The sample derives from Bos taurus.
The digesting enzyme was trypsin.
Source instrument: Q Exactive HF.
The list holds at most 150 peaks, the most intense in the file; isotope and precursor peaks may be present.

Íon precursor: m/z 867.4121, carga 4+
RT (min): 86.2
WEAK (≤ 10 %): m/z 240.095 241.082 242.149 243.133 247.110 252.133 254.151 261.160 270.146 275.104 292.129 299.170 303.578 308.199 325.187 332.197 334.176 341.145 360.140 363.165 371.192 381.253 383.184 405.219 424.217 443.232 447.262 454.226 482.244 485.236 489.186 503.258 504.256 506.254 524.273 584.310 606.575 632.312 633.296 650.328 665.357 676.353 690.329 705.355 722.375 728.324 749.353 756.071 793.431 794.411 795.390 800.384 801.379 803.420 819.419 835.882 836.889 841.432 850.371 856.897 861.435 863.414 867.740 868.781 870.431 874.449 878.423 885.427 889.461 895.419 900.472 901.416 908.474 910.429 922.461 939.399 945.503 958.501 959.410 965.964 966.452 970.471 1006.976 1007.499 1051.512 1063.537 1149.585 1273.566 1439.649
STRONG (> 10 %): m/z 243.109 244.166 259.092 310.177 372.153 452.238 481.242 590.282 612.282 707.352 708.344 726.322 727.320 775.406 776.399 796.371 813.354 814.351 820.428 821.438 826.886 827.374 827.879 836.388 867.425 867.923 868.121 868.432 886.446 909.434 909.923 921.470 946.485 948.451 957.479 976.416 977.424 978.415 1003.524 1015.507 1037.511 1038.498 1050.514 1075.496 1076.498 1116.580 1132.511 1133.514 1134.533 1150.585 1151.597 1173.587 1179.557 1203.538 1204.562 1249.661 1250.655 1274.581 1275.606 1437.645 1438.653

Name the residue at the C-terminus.
Lysine [K].

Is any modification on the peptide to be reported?
No.

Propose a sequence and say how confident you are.
QHALAEGLTEEEYQAFLVYAAGVYSNMGNYK (98%)

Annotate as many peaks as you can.
310.177 y2, 424.217 y3, 481.242 y4, 612.282 y5, 726.322 y6, 813.354 y7, 976.416 y8, 1075.496 y9, 1132.511 y10, 1203.538 y11, 1274.581 y12, 1437.645 y13, 1273.566 y22++, 650.328 b6, 707.352 b7, 820.428 b8, 921.470 b9, 1050.514 b10, 1179.557 b11, 590.282 b11++, 835.882 b15++, 909.434 b16++, 965.964 b17++, 1015.507 b18++, 959.410 y8-NH3, 504.256 b5-NH3, 632.312 b6-H2O, 633.296 b6-NH3, 690.329 b7-NH3, 803.420 b8-NH3, 452.238 b9-H2O++, 826.886 b15-H2O++, 827.374 b15-NH3++, 1006.976 b18-NH3++, 241.082 int EE-H2O, 259.092 int EE, 261.160 int FL, 292.129 int YQ, 299.170 int AAGV, 332.197 int AFL, 334.176 int VYA, 360.140 int TEE, 363.165 int YQA, 371.192 int LAEG, 447.262 int LVYA, 489.186 int TEEE, 482.244 y4 13C, 727.320 y6 13C, 728.324 y6 13C2, 814.351 y7 13C, 821.438 b8 13C, 827.879 b15-NH3++ 13C, 836.388 b15++ 13C, 836.889 b15++ 13C2, 977.424 y8 13C, 1051.512 b10 13C, 1076.498 y9 13C, 1133.514 y10 13C, 1438.653 y13 13C, 1439.649 y13 13C2

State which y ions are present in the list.
y2, y3, y4, y5, y6, y7, y8, y9, y10, y11, y12, y13 and y22.